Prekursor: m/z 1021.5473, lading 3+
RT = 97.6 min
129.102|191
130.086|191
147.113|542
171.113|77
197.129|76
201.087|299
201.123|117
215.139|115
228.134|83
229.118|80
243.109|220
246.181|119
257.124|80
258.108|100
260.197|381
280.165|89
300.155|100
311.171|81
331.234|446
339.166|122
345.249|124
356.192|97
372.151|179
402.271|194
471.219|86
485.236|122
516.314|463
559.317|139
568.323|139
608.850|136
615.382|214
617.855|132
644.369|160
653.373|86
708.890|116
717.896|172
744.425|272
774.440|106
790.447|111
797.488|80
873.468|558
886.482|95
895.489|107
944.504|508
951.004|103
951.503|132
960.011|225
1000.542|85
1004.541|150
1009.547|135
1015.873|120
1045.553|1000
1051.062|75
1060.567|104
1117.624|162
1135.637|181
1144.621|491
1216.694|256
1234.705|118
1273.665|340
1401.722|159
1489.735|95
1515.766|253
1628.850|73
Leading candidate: VPTPNVSLVDLVAELNQEVTAEEVNAALK (0.99)
Monoisotopic mass: 3061.6183 Da
Error: +0.6 ppm
Bonds covered: 18 of 28
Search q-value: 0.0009
Protein: Glyceraldehyde-3-phosphate dehydrogenase 1 (gapA, P09124)
Position in protein: 234-262
Species: Bacillus subtilis
Annotation:
y1-H2O 129.10
y1-NH3 130.09
y1 147.11
internal-VA 171.11
b2 197.13
internal-AE 201.09
internal-SL 201.12
internal-LN 228.13
internal-DL 229.12
internal-NQ 243.11
internal-NAA 257.12
internal-QE 258.11
y2 260.20
b3-H2O 280.17
internal-VAE 300.16
internal-PNV 311.17
y3 331.23
internal-LNQ 356.19
internal-NQE 372.15
y4 402.27
internal-NQEV 471.22
internal-ELNQ 485.24
y5 516.31
y6 615.38
y7 744.43
b8-H2O 790.45
y8 873.47
y9 944.50
b10-H2O 1004.54
precursor-NH3+++ 1015.87
y10 1045.55
b11-H2O 1117.62
b11 1135.64
y11 1144.62
b12-H2O 1216.69
b12 1234.71
y12 1273.67
y13 1401.72
y14 1515.77
y15 1628.85

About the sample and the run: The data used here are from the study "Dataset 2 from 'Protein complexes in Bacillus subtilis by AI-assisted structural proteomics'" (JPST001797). The sample originates from Bacillus subtilis subsp. subtilis str. 168. Conditions of this sample: strain: 168; material: cell debris (insoluble fraction); treatment: in-cell crosslinking with DSSO; fraction: SCX 7, SEC 7. Proteolysis was carried out with trypsin. Instrument: Q Exactive HF.